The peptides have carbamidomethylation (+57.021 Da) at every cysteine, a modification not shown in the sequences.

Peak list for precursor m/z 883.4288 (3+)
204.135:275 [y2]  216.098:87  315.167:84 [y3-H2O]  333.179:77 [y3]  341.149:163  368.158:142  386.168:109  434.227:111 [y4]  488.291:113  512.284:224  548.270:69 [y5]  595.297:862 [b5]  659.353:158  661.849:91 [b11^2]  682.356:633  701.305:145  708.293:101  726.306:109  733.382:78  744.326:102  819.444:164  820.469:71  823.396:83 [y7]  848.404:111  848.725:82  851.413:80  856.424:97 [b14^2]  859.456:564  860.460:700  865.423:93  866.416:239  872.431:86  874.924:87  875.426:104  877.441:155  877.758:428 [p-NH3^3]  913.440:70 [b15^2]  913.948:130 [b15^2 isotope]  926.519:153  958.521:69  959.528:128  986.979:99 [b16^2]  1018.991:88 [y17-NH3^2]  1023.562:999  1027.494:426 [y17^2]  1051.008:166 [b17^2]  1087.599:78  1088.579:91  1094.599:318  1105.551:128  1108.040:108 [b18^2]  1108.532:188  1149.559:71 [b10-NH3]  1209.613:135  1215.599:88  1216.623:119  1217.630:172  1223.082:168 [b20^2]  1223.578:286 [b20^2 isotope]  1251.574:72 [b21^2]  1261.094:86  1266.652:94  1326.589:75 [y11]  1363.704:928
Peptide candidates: {"RVSHDPFAQQRPYENFQNTEGK": "90%"}
PTMs: none
Elemental formula: C115H170N36O37
Theoretical neutral mass: 2647.2528 Da
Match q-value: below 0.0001
Species: Homo sapiens

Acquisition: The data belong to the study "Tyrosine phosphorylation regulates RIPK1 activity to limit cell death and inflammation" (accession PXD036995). Organism(s): Homo sapiens. Sample details: strain: HEK293T; material: cells; genotype: overexpression of Flag-tagged human RIPK1; treatment: anti-Flag pull-down of Flag-RIPK1; extract: anti-Flag immunoprecipitate, in-gel tryptic digest. The proteins had been digested by trypsin. For these measurements the instrument was Orbitrap Fusion and fragmentation was done by HCD.